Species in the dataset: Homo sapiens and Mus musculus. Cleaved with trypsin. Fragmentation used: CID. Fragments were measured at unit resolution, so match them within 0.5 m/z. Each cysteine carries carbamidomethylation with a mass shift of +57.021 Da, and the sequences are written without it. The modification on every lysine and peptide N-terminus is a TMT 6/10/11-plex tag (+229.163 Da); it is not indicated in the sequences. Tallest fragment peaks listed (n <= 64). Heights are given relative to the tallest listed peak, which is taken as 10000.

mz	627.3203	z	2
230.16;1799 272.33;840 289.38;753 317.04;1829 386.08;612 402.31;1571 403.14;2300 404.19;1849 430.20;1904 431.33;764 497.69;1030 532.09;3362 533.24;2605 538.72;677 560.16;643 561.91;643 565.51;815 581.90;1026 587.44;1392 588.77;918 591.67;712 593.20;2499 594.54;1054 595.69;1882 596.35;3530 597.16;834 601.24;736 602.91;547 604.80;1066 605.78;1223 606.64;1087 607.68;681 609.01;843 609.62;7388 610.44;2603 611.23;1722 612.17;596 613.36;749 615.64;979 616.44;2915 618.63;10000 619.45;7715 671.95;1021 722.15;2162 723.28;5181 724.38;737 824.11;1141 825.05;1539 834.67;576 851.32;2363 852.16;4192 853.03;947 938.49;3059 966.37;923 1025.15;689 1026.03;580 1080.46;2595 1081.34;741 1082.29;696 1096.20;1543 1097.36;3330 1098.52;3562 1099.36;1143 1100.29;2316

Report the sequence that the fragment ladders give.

Precursor neutral mass is 1252.626 Da (m/z 627.3203, charge state 2+).

y ions: C-terminus first, starting mass water plus a proton (19.018):
y 403.14: +384.12 = an unread stretch
y 532.09: +128.95 = E
y 824.11: +292.02 = a gap that could be E + Y
End of the y ladder to MH+: 429.52 = a gap that could be A + E, or L/I + S, or T + V, after taking off the terminal +229.16

We read the b series from the N-terminus, starting from a proton (1.007):
b1 317.04: +316.03 = S with the terminal +229.16
b2 430.20: +113.16 = L/I
b3 593.20: +163.00 = Y
b4 722.15: +128.95 = E
b5 851.32: +129.17 = E
Beyond the last b ion, up to the whole peptide (MH+, less water): 384.30 = an unread stretch

Result: SLYEE<384.12>, incomplete where a mass is shown. Each L may be isoleucine.

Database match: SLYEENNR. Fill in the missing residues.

Gap 384.12 -> NNR (384.187)
Total: 1252.625 Da calculated, 1252.626 Da from the precursor.

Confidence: 0.99
Explained peaks:
| m/z | ion |
|---|---|
| 317.04 | b1 |
| 386.08 | y3-NH3 |
| 402.31 | a2 |
| 403.14 | y3 |
| 430.20 | b2 |
| 431.33 | b2 iso1 |
| 532.09 | y4 |
| 593.20 | b3 |
| 722.15 | b4 |
| 824.11 | y6 |
| 851.32 | b5 |